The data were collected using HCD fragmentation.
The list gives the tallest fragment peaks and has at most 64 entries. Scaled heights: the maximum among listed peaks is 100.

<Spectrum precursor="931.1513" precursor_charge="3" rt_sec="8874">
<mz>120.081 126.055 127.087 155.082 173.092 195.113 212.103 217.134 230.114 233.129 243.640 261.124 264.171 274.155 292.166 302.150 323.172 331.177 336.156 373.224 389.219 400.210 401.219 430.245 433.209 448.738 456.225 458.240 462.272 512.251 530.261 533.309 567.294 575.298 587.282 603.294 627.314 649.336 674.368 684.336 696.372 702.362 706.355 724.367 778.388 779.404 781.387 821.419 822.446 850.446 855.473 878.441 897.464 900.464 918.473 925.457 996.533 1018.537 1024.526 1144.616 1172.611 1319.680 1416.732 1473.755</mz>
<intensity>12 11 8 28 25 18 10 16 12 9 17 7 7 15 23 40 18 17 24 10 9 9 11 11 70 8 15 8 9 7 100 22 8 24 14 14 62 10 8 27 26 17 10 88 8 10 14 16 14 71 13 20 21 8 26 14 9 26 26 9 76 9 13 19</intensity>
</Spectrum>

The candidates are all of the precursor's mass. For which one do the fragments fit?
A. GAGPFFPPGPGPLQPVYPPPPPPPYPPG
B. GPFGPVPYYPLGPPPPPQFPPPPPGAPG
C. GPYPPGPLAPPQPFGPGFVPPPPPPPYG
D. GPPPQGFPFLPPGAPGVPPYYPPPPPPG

Answer: C (GPYPPGPLAPPQPFGPGFVPPPPPPPYG). Match counts for b and y ions: 8 for A, 4 for B, 14 for C and 5 for D.

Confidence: very strong
Ions assigned: 336.156 = y(3), 433.209 = y(4), 530.261 = y(5), 627.314 = y(6), 724.367 = y(7), 821.419 = y(8), 918.473 = y(9), 155.082 = b(2), 512.251 = b(5), 779.404 = b(8), 850.446 = b(9), 1172.611 = b(12), 1416.732 = b(14), 1473.755 = b(15), 127.087 = a(2), 822.446 = a(9), 1144.616 = a(12), 195.113 = int. PP, 212.103 = int. GPG, 233.129 = int. PY-CO, 261.124 = int. PY, 292.166 = int. PPP, 302.150 = int. PFG, 323.172 = int. PPQ, 389.219 = int. PPPP, 401.219 = int. PGFV, 456.225 = int. PFGPG, 462.272 = int. PPGPL, 533.309 = int. PPGPLA, 567.294 = int. PPQPF, 603.294 = int. PFGPGF, 649.336 = int. PPPPPY, 120.081 = immonium F